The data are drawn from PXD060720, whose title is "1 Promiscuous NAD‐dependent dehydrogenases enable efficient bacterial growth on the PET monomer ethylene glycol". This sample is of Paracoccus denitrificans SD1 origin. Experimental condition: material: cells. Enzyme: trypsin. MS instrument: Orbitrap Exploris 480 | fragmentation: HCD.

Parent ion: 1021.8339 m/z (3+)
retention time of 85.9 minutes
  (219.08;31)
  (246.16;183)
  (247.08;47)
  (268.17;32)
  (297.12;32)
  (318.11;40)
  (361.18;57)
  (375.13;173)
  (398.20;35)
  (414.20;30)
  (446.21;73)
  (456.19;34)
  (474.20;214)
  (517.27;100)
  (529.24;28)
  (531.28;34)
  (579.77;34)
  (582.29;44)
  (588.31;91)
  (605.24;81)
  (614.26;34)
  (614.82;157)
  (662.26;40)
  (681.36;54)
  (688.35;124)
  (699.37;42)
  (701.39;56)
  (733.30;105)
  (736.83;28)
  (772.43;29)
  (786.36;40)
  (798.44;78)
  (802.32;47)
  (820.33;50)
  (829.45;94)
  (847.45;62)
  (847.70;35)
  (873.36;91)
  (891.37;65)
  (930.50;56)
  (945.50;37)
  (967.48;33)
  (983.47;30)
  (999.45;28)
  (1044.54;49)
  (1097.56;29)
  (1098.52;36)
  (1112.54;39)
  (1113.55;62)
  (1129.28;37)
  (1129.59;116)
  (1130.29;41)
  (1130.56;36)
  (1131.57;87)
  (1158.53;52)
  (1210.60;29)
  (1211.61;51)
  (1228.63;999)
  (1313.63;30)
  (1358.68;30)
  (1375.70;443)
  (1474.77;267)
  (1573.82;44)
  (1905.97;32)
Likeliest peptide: DMAGVMGASAPAVSGSTVVFPSNTGALAGVDAR
Posterior probability: 0.99
Formula: C129H211N37O45S2; Precursor mass error: -0.1 ppm; Explained intensity: 78%; Bonds covered: 24 of 32; Taxon: Paracoccus denitrificans; Measured neutral mass: 3062.480 Da
Peak labels:
  (219.08;31) = a2
  (246.16;183) = y2
  (247.08;47) = b2
  (268.17;32) = int. PAV
  (297.12;32) = none
  (318.11;40) = b3
  (361.18;57) = y3
  (375.13;173) = b4
  (398.20;35) = none
  (414.20;30) = none
  (446.21;73) = a5
  (456.19;34) = b5-H2O
  (474.20;214) = b5
  (517.27;100) = y5
  (529.24;28) = none
  (531.28;34) = none
  (579.77;34) = none
  (582.29;44) = none
  (588.31;91) = y6
  (605.24;81) = b6
  (614.26;34) = none
  (614.82;157) = y13^2
  (662.26;40) = b7
  (681.36;54) = none
  (688.35;124) = y14^2
  (699.37;42) = none
  (701.39;56) = y7
  (733.30;105) = b8
  (736.83;28) = none
  (772.43;29) = y8
  (786.36;40) = none
  (798.44;78) = none
  (802.32;47) = b9-H2O
  (820.33;50) = b9
  (829.45;94) = y9
  (847.45;62) = none
  (847.70;35) = none
  (873.36;91) = b10-H2O
  (891.37;65) = b10
  (930.50;56) = y10
  (945.50;37) = none
  (967.48;33) = none
  (983.47;30) = none
  (999.45;28) = none
  (1044.54;49) = y11
  (1097.56;29) = none
  (1098.52;36) = none
  (1112.54;39) = none
  (1113.55;62) = none
  (1129.28;37) = none
  (1129.59;116) = none
  (1130.29;41) = none
  (1130.56;36) = none
  (1131.57;87) = y12
  (1158.53;52) = b13
  (1210.60;29) = none
  (1211.61;51) = y13-NH3
  (1228.63;999) = y13
  (1313.63;30) = none
  (1358.68;30) = y14-NH3
  (1375.70;443) = y14
  (1474.77;267) = y15
  (1573.82;44) = y16
  (1905.97;32) = y20